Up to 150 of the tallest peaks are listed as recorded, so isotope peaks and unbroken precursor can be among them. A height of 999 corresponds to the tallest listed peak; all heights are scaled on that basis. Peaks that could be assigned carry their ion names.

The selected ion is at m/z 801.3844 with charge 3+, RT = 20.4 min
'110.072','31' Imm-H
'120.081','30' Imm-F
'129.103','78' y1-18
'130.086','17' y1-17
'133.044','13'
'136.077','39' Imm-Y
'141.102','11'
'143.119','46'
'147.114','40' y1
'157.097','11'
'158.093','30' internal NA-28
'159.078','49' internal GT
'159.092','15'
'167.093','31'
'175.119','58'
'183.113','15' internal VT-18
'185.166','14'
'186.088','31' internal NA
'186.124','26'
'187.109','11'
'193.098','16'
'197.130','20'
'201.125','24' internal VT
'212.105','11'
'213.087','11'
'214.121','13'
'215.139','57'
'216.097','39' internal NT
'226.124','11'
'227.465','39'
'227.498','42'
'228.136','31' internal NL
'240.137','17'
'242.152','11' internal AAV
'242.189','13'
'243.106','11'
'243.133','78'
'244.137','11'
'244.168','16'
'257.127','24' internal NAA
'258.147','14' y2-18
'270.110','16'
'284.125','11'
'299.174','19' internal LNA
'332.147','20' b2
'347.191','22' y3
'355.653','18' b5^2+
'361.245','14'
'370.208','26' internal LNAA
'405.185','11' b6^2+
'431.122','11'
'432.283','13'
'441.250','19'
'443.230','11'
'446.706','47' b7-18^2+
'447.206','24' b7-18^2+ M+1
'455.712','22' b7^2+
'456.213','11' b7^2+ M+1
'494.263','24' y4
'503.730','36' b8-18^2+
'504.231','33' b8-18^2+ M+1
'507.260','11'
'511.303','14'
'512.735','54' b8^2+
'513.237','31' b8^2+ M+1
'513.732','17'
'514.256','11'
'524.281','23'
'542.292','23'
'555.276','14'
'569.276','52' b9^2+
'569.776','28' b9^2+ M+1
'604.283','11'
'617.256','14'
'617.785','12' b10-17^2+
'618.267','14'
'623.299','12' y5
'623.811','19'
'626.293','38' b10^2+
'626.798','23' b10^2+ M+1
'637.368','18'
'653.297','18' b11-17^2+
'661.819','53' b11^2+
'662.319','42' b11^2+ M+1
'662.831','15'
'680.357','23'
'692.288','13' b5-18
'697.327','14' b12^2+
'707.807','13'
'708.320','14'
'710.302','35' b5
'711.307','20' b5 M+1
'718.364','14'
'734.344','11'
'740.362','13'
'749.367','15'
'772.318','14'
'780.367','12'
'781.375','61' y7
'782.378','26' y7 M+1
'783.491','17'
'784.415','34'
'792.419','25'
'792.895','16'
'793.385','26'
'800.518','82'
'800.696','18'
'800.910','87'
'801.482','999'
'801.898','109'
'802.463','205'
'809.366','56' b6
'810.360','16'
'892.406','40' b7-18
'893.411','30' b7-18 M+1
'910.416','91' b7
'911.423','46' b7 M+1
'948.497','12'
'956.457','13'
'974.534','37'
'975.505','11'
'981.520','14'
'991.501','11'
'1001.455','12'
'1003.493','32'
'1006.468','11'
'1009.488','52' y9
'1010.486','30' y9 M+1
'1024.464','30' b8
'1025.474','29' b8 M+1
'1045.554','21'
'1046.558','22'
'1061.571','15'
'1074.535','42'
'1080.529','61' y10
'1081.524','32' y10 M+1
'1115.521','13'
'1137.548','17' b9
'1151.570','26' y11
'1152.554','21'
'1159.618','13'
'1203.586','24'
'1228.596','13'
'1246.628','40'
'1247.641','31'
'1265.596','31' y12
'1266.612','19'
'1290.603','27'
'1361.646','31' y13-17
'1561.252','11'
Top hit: HH(cam)NTYVTNLNAAVEGTEFAEK [0.40] or H(cam)HNTYVTNLNAAVEGTEFAEK [0.25]
The site of the modification is ambiguous.
Neutral mass: 2401.131 Da

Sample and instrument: Protein cleavage by trypsin. Fragmentation by HCD; spectra measured on Q Exactive HF.